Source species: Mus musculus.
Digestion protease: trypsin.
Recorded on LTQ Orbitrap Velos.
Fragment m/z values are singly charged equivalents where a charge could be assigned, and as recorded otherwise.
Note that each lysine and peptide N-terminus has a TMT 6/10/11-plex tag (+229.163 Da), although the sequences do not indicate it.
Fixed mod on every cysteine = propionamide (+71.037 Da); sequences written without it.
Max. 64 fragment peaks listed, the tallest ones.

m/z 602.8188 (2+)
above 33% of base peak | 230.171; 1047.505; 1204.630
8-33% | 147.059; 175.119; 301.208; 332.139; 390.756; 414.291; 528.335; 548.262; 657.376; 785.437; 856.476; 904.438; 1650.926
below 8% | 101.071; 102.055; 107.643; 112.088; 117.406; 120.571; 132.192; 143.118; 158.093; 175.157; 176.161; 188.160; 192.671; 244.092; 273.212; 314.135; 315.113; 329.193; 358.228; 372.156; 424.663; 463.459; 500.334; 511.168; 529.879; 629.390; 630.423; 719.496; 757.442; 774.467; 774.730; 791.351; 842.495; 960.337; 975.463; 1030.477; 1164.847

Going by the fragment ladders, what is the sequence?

For the precursor at m/z 602.8188 in charge state 2+, the neutral mass is 1203.623 Da.

The y-ion series, read from the C-terminus, with a start of 19.018 (water plus a proton):
y1 175.119: +156.101 = R
y? 548.262: +373.143 = a gap, left open
y? 791.351: +243.089 = a gap, perhaps D + Q, or E + N, or G + W
y? 904.438: +113.087 = L/I
Interval from the last y ion to the full peptide (MH+): 300.19 = A with the terminal +229.16

From the N-terminus, the b series, with one proton (1.007) as its origin:
b1 301.208: +300.201 = A with the terminal +229.16
b2 414.291: +113.083 = L/I
b3 528.335: +114.044 = N
b4 657.376: +129.041 = E
b5 785.437: +128.061 = Q
b6 856.476: +71.039 = A
Last b ion to MH+ minus water: 330.14 = a gap, perhaps C(+71.04) + R

b 856.476 plus y 175.119 differs from the neutral mass plus two protons by 174.04 = C(+71.04)

The matched peptide reads ALNEQACR and has a calculated mass of 1203.623 Da. The mass differences alone cannot distinguish L from I.

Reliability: near certain, 99%
Peak assignments: [(101.071, "Imm-Q"), (102.055, "Imm-E"), (112.088, "Imm-R-NH3"), (158.093, "y1-NH3"), (175.119, "y1"), (230.171, "cleaved tag"), (273.212, "a1"), (301.208, "b1"), (332.139, "y2-NH3"), (414.291, "b2"), (528.335, "b3"), (548.262, "y4"), (657.376, "b4"), (757.442, "a5"), (785.437, "b5"), (791.351, "y6"), (856.476, "b6"), (904.438, "y7"), (1204.630, "precursor")]